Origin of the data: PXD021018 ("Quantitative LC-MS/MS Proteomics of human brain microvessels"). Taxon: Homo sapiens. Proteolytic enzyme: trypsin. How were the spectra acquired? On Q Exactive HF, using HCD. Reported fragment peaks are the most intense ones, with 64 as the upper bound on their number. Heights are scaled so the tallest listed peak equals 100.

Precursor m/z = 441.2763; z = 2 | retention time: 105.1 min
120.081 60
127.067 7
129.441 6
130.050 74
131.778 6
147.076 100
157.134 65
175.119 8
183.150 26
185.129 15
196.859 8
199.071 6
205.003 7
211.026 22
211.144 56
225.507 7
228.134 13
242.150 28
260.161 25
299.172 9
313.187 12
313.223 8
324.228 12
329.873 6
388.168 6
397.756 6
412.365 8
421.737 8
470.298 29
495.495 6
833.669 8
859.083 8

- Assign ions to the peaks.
  y1 = 147.076, y2 = 260.161, y4 = 470.298, b2 = 185.129, b3 = 242.150, b4 = 313.187, y1-NH3 = 130.050, a2 = 157.134, internal-PL-CO = 183.150, internal-PL = 211.144, internal-GAV = 228.134, internal-PLI = 324.228

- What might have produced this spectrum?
  AIGAVPLIQ
P(correct): 99%

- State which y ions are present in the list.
  y1, y2 and y4.